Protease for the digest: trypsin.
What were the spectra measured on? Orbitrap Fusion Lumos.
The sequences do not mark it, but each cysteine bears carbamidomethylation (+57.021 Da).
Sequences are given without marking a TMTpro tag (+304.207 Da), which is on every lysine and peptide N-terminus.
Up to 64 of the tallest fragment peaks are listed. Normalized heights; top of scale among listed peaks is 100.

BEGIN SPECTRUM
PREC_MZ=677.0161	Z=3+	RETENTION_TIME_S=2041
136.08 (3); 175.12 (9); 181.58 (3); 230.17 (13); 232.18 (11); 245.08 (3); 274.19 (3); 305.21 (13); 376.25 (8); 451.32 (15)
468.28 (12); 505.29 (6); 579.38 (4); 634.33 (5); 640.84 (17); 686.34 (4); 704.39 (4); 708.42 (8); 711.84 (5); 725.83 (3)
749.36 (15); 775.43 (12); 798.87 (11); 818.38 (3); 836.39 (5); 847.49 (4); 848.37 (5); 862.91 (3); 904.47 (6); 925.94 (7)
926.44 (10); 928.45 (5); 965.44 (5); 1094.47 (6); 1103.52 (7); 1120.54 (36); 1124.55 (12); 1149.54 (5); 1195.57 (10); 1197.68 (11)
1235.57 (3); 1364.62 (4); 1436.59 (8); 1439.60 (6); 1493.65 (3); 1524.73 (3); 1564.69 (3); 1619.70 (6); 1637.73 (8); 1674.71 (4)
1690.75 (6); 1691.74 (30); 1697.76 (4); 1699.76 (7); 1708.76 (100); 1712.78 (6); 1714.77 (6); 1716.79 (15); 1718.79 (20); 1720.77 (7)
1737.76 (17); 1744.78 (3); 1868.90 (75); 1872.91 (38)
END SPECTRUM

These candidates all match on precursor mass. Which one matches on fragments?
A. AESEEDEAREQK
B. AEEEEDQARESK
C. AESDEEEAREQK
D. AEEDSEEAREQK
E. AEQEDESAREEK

Answer: D
Matched ions (b and y): 10 for A, 5 for B, 11 for C, 13 for D and 5 for E.

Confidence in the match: firm
What each peak is: 451.32: y1+, 579.38: y2+, 708.42: y3+, 468.28: y5++, 640.84: y8++, 376.25: b1+, 505.29: b2+, 634.33: b3+, 749.36: b4+, 836.39: b5+, 965.44: b6+, 1094.47: b7+, 725.83: b10++, 847.49: y4-NH3+, 818.38: b5-H2O+, 305.21: intact tag